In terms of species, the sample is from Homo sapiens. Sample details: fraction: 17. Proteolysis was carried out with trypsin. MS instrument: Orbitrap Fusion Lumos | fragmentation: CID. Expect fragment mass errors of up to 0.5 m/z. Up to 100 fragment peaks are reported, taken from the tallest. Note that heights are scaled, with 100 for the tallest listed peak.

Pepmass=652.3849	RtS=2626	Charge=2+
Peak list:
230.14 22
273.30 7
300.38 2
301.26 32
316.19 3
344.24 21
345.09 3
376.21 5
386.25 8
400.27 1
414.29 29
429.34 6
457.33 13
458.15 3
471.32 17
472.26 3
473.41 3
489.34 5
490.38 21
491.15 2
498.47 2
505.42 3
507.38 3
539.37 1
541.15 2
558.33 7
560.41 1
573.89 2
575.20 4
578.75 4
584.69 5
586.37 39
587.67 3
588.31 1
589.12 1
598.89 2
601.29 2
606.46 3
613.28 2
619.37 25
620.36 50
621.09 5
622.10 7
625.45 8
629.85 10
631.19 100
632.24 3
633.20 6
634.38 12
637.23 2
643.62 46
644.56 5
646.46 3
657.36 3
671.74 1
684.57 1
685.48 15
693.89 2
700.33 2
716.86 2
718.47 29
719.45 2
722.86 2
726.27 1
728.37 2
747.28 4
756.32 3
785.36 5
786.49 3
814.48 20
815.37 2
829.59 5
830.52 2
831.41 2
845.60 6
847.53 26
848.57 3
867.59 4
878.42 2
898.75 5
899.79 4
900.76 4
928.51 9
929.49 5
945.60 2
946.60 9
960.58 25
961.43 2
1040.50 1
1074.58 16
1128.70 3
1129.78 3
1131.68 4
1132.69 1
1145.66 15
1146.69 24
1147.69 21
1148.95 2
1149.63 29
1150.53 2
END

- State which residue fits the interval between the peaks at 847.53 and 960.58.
  The gap is 113.05, which matches leucine or isoleucine (L/I), residue mass 113.08.

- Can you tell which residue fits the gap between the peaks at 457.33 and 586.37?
  gap=129.04; residue=glutamate (E); residue mass=129.04

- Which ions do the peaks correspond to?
  376.21 y1 +K[TMT6plex], 490.38 y2 +N, 619.37 y3 +E, 718.47 y4 +V, 847.53 y5 +E, 960.58 y6 +I, 344.24 b1 +[TMT6plex]-N, 457.33 b2 +I, 586.37 b3 +E, 685.48 b4 +V, 814.48 b5 +E, 928.51 b6 +N, 473.41 y2-NH3, 316.19 a1, 429.34 a2, 558.33 a3, 643.62 precursor-H2O²⁺, 458.15 b2 iso1, 719.45 y4 iso1, 815.37 b5 iso1, 848.57 y5 iso1, 929.49 b6 iso1, 961.43 y6 iso1

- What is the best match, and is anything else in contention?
  1. [TMT6plex]-NIEVENK[TMT6plex]	99%

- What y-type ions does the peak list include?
  y1, y2, y3, y4, y5 and y6.